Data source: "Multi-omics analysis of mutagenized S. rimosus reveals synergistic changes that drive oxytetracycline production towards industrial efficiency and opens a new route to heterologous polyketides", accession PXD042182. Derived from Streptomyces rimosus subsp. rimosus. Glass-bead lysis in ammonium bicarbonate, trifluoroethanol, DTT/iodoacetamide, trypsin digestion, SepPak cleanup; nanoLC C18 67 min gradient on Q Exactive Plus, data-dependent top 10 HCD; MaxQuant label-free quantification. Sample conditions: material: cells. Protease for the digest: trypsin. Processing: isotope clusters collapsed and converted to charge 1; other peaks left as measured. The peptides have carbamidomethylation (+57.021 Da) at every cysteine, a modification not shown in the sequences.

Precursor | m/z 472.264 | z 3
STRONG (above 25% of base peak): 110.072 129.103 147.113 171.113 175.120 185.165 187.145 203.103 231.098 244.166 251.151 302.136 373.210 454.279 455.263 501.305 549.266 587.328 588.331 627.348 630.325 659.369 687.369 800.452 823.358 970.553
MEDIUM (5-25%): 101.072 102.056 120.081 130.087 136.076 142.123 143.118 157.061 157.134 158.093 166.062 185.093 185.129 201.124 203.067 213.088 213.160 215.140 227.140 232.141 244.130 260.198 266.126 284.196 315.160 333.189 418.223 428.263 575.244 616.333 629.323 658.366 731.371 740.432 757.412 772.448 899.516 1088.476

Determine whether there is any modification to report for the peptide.
No modification to report.

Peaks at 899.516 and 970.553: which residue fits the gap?
The gap is 71.037, which matches alanine (A), residue mass 71.037.

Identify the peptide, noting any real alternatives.
LTTEAVIADKPEK
ID confidence: high

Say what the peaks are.
mz,ion
129.103,y1-H2O
800.452,y7
373.210,y3
687.369,y6
187.145,a2
302.136,TEA internal
147.113,y1
501.305,y4
970.553,y9
215.140,b2
130.087,y1-NH3
616.333,y5
284.196,AVI internal
899.516,y8
102.056,immonium E

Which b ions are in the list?
b2.

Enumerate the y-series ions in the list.
y1, y3, y4, y5, y6, y7, y8 and y9.